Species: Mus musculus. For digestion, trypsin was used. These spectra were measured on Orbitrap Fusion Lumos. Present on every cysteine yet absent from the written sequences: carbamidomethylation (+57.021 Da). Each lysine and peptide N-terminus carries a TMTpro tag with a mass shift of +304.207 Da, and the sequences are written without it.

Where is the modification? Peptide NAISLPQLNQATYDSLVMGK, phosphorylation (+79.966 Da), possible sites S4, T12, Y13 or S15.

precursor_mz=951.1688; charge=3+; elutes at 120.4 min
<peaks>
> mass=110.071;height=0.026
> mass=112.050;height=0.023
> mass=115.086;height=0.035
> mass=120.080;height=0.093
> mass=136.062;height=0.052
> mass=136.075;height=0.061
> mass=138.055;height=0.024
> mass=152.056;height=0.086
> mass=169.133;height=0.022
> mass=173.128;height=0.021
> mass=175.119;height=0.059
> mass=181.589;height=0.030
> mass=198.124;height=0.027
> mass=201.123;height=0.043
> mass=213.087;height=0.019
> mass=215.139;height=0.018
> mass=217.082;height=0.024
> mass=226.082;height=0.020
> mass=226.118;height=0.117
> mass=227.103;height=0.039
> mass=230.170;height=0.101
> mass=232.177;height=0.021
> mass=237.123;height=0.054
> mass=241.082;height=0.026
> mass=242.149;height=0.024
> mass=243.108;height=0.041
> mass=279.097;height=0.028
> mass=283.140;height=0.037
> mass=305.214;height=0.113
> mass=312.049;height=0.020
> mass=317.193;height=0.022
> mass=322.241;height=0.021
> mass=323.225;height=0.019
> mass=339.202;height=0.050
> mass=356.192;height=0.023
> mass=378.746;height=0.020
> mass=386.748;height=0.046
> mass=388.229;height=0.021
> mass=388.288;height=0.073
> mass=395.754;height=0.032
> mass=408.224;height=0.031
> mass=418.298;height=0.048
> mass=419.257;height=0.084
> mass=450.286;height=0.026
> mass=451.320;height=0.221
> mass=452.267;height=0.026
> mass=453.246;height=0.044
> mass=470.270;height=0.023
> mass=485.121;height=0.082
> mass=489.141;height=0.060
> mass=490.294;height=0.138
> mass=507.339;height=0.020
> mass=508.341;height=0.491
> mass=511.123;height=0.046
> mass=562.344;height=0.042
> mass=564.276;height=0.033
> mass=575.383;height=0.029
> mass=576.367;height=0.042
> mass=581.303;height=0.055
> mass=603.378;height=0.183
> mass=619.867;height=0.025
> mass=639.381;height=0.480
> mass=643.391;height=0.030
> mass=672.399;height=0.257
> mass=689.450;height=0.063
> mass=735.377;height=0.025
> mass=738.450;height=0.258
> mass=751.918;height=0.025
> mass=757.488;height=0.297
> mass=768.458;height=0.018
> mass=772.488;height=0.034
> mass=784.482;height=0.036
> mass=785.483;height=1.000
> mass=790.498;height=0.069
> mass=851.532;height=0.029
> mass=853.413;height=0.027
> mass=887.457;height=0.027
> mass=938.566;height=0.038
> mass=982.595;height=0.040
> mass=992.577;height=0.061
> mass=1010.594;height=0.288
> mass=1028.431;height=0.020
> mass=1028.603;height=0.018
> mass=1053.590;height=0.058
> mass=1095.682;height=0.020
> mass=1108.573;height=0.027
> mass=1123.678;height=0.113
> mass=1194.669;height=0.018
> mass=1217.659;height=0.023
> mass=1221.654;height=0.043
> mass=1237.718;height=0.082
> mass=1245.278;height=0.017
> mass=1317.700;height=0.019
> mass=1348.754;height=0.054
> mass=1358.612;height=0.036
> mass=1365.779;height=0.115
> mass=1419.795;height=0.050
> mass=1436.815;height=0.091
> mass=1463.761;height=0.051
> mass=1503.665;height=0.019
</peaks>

The position is S4, as in NAIS(+79.97)LPQLNQATYDSLVMGK. Ion(s) b7 at 1108.573, b8 at 1221.654 and b10 at 1463.761: match for S4, no match for T12. Modification at S4 explains b7 at 1108.573, b8 at 1221.654 and b10 at 1463.761; modification at Y13 does not. Take y7 at 1053.590, b8 at 1221.654 and b10 at 1463.761: this evidence fits S4 and not S15.

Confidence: confident, 99%
Labelled peaks: {"b5-H3PO4": 785.483, "y2": 508.341, "y3": 639.381, "b7-H3PO4": 1010.594, "y4": 738.450, "b4-H3PO4": 672.399, "y1": 451.320, "b3": 603.378, "b2": 490.294, "int. PQ": 226.118, "b10-H3PO4": 1365.779, "cleaved tag": 305.214, "b8-H3PO4": 1123.678, "b11-H3PO4": 1436.815, "b1": 419.257, "b9-H3PO4": 1237.718, "immonium Y": 136.075, "y7": 1053.590, "int. PQLNQ": 581.303, "b10": 1463.761, "int. LPQ": 339.202, "int. PQLN": 453.246, "b8": 1221.654, "int. SL": 201.123, "int. NQ": 243.108, "y6": 938.566, "a3": 575.383, "y5": 851.532, "int. YD": 279.097, "b7": 1108.573, "int. PQ-CO": 198.124, "int. QL": 242.149, "int. QLN": 356.192, "int. SL-CO": 173.128, "y9": 1317.700}